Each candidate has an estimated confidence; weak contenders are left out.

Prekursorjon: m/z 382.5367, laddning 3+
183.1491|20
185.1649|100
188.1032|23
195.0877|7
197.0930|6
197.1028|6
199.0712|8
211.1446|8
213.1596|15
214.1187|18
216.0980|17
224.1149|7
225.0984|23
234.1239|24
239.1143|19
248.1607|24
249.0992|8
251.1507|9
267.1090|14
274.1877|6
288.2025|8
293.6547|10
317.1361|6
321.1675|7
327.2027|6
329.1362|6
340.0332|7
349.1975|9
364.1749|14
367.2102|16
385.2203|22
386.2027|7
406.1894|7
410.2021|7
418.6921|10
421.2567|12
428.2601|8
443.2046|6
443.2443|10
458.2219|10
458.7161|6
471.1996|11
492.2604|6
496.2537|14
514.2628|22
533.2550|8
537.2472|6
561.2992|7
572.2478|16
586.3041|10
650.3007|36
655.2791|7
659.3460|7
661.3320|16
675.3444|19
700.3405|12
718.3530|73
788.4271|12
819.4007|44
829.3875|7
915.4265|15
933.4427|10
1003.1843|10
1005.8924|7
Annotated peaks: 248.1607 (y2 +TK) | 385.2203 (y3 +H) | 514.2628 (y4 +E) | 661.3320 (y5 +F) | 718.3530 (y6 +G) | 819.4007 (y7 +T) | 410.2021 (y7 2+) | 933.4427 (y8 +N) | 213.1596 (b2 +LV) | 327.2027 (b3 +N) | 367.2102 (y3-H2O) | 496.2537 (y4-H2O) | 700.3405 (y6-H2O) | 915.4265 (y8-H2O) | 458.2219 (y8-H2O 2+) | 458.7161 (y8-NH3 2+) | 185.1649 (a2) | 188.1032 (internal NT-CO) | 214.1187 (internal VN) | 216.0980 (internal NT) | 239.1143 (internal HT) | 249.0992 (internal EH-H2O) | 267.1090 (internal EH) | 471.1996 (internal GFEH)
Best hit: LVNTGFEHTK
Confidence: almost certain, 99%
Modifications: none | Elemental formula: C51H80N14O16 | Theoretical neutral mass: 1144.5877 Da | Precursor mass error: +0.5 ppm | Intensity explained: 56% | Cleavages seen: 7 of 9 | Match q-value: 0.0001 | Protein: Biotin--protein ligase (BPL1, P48445) | Position in protein: 508-517 | Taxon: Saccharomyces cerevisiae | Neutral mass: 1144.588 Da | Order not fixed by the main ion series: L1-V2, T9-K10

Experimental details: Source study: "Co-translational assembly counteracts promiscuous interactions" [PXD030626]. The sample analysed here came from Saccharomyces cerevisiae. The sample: material: affinity pull-down eluate. Peptides were produced with trypsin as the protease. MS/MS acquired on Orbitrap Fusion Lumos. Processing: isotope clusters collapsed and converted to charge 1; other peaks left as measured.